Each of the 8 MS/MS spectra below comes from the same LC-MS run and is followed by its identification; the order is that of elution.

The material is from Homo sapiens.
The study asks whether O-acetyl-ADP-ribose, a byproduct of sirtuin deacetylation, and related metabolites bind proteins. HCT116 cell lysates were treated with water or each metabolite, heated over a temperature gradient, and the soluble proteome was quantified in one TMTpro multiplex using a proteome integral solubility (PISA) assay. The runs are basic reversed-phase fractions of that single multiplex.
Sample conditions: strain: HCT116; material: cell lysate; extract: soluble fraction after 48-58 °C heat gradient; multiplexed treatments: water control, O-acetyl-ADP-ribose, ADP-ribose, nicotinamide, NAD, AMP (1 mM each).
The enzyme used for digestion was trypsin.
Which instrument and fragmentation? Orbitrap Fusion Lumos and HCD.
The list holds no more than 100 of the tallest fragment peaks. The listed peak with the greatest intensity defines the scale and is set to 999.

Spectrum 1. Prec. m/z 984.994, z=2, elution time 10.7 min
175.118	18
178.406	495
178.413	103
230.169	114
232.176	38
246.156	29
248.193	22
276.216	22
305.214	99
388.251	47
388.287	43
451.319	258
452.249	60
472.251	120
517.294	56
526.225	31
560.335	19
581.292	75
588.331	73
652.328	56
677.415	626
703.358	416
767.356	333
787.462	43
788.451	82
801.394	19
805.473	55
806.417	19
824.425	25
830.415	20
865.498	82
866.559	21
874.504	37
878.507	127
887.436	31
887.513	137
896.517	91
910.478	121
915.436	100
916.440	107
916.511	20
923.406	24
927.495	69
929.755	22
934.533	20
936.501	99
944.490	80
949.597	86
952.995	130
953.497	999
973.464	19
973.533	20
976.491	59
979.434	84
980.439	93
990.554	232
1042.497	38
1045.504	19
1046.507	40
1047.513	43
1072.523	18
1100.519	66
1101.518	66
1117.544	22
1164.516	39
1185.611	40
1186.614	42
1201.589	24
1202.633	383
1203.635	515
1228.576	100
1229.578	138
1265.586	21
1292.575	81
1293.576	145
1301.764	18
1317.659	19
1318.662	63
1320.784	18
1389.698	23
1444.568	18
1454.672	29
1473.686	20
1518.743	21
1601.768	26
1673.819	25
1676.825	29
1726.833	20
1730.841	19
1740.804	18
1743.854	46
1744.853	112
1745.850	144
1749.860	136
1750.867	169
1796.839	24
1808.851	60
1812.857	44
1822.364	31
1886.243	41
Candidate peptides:
#1 (tmtpro)-M(ox)EADPDGQQPEK(tmtpro) - confident, 99%
Source protein: SWI/SNF complex subunit SMARCC1 (SMARCC1, Q92922)
Ion assignments: y1 (451.319), y3 (677.415), y4 (805.473), y6 (990.554), y8 (1202.633), y9 (1317.659), b1 (452.249), b2 (581.292), b3 (652.328), b4 (767.356), b6 (979.434), b8 (1164.516), b9 (1292.575), y4-H2O (787.462), y4-NH3 (788.451), y5-NH3 (916.511), y6-NH3 (973.533), y8-NH3 (1185.611), b2-CH4SO (517.294), b3-CH4SO (588.331), b4-CH4SO (703.358), b6-CH4SO (915.436), b8-CH4SO (1100.519), b9-CH4SO (1228.576), b11-CH4SO (1454.672), p-CH4SO^2 (952.995), int(PDGQQ) (526.225), tag ion (305.214), b6-CH4SO isotope (916.440), b6 isotope (980.439), b8-CH4SO isotope (1101.518), y8-NH3 isotope (1186.614), y8 isotope (1203.635), b9-CH4SO isotope (1229.578)

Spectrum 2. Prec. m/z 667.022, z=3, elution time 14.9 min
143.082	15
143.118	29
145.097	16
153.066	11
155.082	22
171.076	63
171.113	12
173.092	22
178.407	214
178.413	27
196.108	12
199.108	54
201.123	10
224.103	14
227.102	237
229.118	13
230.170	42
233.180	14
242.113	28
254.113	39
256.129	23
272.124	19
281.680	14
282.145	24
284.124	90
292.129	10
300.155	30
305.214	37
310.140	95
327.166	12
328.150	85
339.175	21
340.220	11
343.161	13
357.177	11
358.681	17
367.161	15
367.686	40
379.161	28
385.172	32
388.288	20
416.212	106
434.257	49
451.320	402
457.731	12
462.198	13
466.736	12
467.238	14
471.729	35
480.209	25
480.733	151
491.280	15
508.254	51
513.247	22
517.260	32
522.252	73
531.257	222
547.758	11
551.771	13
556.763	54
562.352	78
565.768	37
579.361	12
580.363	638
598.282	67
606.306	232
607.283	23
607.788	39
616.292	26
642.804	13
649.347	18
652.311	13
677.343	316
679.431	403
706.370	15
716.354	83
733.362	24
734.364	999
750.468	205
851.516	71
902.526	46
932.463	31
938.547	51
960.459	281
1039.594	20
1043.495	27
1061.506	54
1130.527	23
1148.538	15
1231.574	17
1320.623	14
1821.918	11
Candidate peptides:
#1 (tmtpro)-EGDAGPETSTAVEK(tmtpro) - confident, 99%
Source protein: Transmembrane protein 128 (TMEM128, Q5BJH2)
Ion assignments: y1 (451.320), y2 (580.363), y3 (679.431), y3^2 (340.220), y4 (750.468), y5 (851.516), y6 (938.547), y7 (1039.594), b1 (434.257), b2 (491.280), b3 (606.306), b4 (677.343), b5 (734.364), b7 (960.459), b8 (1061.506), b9 (1148.538), b11 (1320.623), y2-H2O (562.352), y2-H2O^2 (281.680), b5-H2O (716.354), b8-H2O (1043.495), b9-H2O (1130.527), b10-H2O (1231.574), a4 (649.347), a5 (706.370), a7 (932.463), int(AV-CO) (143.118), int(TA-CO) (145.097), int(GP) (155.082), int(AV) (171.113), int(TA) (173.092), int(PE-CO) (199.108), int(VE-CO) (201.123), int(PE) (227.102), int(VE) (229.118), int(AVE-H2O) (282.145), int(GPE) (284.124), int(AVE) (300.155), int(PET-H2O) (310.140), int(PET) (328.150), int(GPET) (385.172), tag ion (305.214)

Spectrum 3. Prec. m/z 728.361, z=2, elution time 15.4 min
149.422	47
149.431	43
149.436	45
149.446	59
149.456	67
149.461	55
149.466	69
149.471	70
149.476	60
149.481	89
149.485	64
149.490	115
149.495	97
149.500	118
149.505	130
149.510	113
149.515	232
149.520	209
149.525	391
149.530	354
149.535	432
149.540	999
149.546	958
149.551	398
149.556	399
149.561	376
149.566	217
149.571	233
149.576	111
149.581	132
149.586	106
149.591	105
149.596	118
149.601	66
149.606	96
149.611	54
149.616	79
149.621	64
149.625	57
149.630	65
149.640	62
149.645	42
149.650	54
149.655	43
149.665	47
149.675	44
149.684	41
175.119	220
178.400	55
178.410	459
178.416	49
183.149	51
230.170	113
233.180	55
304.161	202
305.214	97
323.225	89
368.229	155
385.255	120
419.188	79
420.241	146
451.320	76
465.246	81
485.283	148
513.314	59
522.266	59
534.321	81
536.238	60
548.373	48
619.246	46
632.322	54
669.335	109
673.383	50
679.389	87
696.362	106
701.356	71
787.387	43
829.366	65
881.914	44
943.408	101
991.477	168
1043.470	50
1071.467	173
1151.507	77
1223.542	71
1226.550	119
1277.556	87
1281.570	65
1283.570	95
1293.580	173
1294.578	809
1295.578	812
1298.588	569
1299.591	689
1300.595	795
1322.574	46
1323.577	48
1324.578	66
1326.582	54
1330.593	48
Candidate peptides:
#1 (tmtpro)-C(cam)GFC(cam)NQPIR - fairly confident, 90%
Source protein: Transforming growth factor beta-1-induced transcript 1 protein (TGFB1I1, O43294)
Ion assignments: y1 (175.119), y3 (385.255), y4 (513.314), y6 (787.387), y8 (991.477), b1 (465.246), b2 (522.266), b3 (669.335), b4 (829.366), b5 (943.408), b6 (1071.467), y3-NH3 (368.229), a6 (1043.470), tag ion (305.214)

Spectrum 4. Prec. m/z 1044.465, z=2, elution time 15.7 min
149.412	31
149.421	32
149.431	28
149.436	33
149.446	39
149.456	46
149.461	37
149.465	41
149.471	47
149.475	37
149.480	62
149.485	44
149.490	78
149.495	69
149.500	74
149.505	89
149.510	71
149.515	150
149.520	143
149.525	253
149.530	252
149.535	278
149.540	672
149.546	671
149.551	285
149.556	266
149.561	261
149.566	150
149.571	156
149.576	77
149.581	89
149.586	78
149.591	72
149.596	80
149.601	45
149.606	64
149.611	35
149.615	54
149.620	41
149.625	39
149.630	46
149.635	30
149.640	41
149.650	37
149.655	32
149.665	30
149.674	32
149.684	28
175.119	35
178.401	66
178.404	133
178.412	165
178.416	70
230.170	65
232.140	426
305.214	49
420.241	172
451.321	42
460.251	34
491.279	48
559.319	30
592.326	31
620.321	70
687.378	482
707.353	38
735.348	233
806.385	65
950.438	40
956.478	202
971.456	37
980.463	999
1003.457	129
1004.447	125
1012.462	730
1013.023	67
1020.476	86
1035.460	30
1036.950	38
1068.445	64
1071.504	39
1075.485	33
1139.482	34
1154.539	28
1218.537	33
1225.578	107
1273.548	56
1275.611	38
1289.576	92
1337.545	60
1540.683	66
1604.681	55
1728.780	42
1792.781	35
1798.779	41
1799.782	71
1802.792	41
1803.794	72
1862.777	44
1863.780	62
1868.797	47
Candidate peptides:
#1 (tmtpro)-DAEDAM(ox)DAM(ox)DGAVLDGR - confident, 99%
Source protein: Serine/arginine-rich splicing factor 2 (SRSF2, Q01130)
Ion assignments: y1 (175.119), y2 (232.140), y4 (460.251), y5 (559.319), y7 (687.378), y10 (1020.476), b1 (420.241), b2 (491.279), b3 (620.321), b4 (735.348), b5 (806.385), b7 (1068.445), b8 (1139.482), y10-CH4SO (956.478), y10-NH3 (1003.457), y11-CH4SO (1071.504), y12-CH4SO (1218.537), y13-CH4SO (1289.576), y16-CH4SO (1604.681), b7-CH4SO (1004.447), b8-CH4SO (1075.485), b10-CH4SO (1337.545), b15-CH4SO (1792.781), a3 (592.326), a4 (707.353), p-CH4SO^2 (1012.462), p-H2O^2 (1035.460), tag ion (305.214)

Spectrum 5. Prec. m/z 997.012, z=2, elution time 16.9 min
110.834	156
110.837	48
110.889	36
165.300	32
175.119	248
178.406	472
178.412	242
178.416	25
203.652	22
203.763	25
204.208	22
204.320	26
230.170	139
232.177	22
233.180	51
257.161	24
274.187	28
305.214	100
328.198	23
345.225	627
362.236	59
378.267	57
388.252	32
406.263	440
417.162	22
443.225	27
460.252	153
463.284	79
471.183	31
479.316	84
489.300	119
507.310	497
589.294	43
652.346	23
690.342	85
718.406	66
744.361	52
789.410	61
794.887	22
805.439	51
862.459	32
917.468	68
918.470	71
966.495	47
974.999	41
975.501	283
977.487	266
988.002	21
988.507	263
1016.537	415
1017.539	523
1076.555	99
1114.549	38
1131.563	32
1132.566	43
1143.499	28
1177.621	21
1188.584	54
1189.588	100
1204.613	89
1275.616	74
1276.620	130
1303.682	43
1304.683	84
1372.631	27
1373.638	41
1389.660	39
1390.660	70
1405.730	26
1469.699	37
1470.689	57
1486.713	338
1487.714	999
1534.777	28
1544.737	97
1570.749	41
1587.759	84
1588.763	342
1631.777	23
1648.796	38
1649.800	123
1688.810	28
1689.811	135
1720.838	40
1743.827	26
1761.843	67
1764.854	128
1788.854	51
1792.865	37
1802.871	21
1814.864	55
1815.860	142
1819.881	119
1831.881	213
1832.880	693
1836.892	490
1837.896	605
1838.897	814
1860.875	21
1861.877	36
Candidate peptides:
#1 (tmtpro)-TTPNSGDVQVTEDAVR - confident, 99%
Source protein: General transcription factor IIF subunit 1 (GTF2F1, P35269)
Ion assignments: y1 (175.119), y2 (274.187), y3 (345.225), y4 (460.252), y5 (589.294), y6 (690.342), y7 (789.410), y8 (917.468), y9 (1016.537), y10 (1131.563), y11 (1188.584), y12 (1275.616), y13 (1389.660), y14 (1486.713), y15 (1587.759), b1 (406.263), b2 (507.310), b4 (718.406), b5 (805.439), b6 (862.459), b7 (977.487), b8 (1076.555), b9 (1204.613), b10 (1303.682), b13 (1648.796), y2-NH3 (257.161), y3-NH3 (328.198), y4-NH3 (443.225), y13-NH3 (1372.631), y14-NH3 (1469.699), b2-H2O (489.300), b13-NH3 (1631.777), a1 (378.267), a2 (479.316), p-H2O^2 (988.002), p-NH3^2 (988.507), int(TEDA) (417.162), int(PNSGD) (471.183), tag ion (305.214), y8 isotope (918.470), y9 isotope (1017.539), y10 isotope (1132.566), y13-NH3 isotope (1373.638)

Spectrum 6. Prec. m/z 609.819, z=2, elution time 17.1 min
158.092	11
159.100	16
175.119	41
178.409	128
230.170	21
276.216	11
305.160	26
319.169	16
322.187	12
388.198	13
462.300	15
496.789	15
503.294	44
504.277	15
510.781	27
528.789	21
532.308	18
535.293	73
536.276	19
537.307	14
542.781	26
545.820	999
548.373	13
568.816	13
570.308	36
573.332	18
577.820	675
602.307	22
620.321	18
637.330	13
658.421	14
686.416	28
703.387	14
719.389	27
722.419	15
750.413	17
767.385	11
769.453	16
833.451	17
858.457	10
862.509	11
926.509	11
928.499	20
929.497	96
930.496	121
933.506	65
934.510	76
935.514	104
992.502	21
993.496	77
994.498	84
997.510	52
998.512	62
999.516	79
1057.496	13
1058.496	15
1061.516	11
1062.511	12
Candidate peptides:
#1 (tmtpro)-M(ox)QGLM(ox)FR - fairly confident, 90%
Source protein: Protein FAM136A (FAM136A, Q96C01)
Ion assignments: y1 (175.119), y2 (322.187), y6 (767.385), b3 (637.330), b4 (750.413), y1-NH3 (158.092), y2-NH3 (305.160), y6-CH4SO (703.387), b3-CH4SO (573.332), b4-CH4SO (686.416), b5-CH4SO (833.451), a4 (722.419), p-CH4SO^2 (577.820)

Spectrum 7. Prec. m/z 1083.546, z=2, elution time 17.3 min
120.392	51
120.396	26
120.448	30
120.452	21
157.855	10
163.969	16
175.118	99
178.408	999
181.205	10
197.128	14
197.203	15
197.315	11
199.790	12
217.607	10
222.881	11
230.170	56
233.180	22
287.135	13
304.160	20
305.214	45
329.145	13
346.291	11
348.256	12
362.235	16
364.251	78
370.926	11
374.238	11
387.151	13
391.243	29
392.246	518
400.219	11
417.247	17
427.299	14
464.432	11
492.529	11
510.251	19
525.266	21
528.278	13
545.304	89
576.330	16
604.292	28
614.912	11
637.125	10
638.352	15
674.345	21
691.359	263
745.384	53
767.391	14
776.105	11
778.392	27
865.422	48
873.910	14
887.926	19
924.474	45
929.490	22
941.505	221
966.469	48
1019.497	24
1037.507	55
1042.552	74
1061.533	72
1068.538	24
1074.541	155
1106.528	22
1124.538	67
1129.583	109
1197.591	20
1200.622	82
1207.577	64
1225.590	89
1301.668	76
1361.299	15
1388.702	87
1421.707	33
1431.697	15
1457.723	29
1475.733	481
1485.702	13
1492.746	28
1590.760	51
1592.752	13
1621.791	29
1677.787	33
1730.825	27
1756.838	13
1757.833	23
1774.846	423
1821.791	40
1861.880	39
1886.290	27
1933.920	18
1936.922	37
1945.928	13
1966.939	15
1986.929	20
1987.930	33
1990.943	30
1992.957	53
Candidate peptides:
#1 (tmtpro)-SPSDSSTASTPVAEQIER - confident, 99%
Source protein: Drebrin (DBN1, Q16643)
Ion assignments: y1 (175.118), y2 (304.160), y3 (417.247), y4 (545.304), y5 (674.345), y6 (745.384), y8 (941.505), y9 (1042.552), y10 (1129.583), y11 (1200.622), y12 (1301.668), y13 (1388.702), y14 (1475.733), y15 (1590.760), y16 (1677.787), y17 (1774.846), y17^2 (887.926), b1 (392.246), b3 (576.330), b4 (691.359), b5 (778.392), b6 (865.422), b7 (966.469), b8 (1037.507), b9 (1124.538), b10 (1225.590), b12 (1421.707), b13 (1492.746), b14 (1621.791), y2-NH3 (287.135), y3-NH3 (400.219), y4-NH3 (528.278), y8-NH3 (924.474), y14-H2O (1457.723), y17-H2O (1756.838), y17-NH3 (1757.833), b8-H2O (1019.497), b9-H2O (1106.528), b10-H2O (1207.577), a1 (364.251), a10 (1197.591), p-H2O^2 (1074.541), int(PV) (197.128), int(AEQ) (329.145), int(PSDS) (387.151), int(PVAEQ) (525.266), int(PVAEQI) (638.352), tag ion (305.214)

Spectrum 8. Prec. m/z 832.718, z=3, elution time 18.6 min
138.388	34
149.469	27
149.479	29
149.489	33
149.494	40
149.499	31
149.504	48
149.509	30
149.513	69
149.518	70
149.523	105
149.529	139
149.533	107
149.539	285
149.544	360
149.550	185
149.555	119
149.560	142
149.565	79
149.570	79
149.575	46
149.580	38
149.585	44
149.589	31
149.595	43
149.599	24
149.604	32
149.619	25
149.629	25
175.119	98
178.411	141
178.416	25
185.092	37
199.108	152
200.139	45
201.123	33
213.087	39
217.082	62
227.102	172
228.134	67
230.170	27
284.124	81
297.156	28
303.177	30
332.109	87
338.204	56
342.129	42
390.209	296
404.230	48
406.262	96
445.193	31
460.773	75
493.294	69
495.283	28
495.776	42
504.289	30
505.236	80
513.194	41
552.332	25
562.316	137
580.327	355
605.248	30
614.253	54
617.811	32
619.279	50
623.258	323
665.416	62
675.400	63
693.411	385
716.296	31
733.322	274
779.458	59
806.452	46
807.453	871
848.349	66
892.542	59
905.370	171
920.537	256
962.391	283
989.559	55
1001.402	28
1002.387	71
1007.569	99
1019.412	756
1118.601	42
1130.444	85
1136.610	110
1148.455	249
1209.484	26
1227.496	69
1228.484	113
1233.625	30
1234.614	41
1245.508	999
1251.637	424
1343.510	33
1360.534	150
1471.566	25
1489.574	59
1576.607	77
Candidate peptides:
#1 (tmtpro)-TSSLNLSEDPEGGGDNNDSQR - confident, 99%
Source protein: Roquin-1 (RC3H1, Q5TC82)
Ion assignments: y1 (175.119), y2 (303.177), y3 (390.209), y4 (505.236), y5 (619.279), y6 (733.322), y7 (848.349), y8 (905.370), y9 (962.391), y10 (1019.412), y11 (1148.455), y12 (1245.508), y12^2 (623.258), y13 (1360.534), y14 (1489.574), y15 (1576.607), b1 (406.262), b2 (493.294), b3 (580.327), b4 (693.411), b5 (807.453), b6 (920.537), b7 (1007.569), b8 (1136.610), b9 (1251.637), y6-NH3 (716.296), y10-H2O (1001.402), y10-NH3 (1002.387), y11-H2O (1130.444), y12-H2O (1227.496), y12-NH3 (1228.484), y12-H2O^2 (614.253), y13-NH3 (1343.510), y14-H2O (1471.566), b3-H2O (562.316), b4-H2O (675.400), b7-H2O (989.559), b8-H2O (1118.601), b9-H2O (1233.625), b9-NH3 (1234.614), a3 (552.332), a4 (665.416), a5 (779.458), a6 (892.542), int(DP-CO) (185.092), int(PE-CO) (199.108), int(LN-CO) (200.139), int(SL) (201.123), int(DP) (213.087), int(SE) (217.082), int(PE) (227.102), int(LN) (228.134), int(PEG) (284.124), int(SED) (332.109), int(EDP) (342.129), int(LSED) (445.193), int(PEGGGD) (513.194)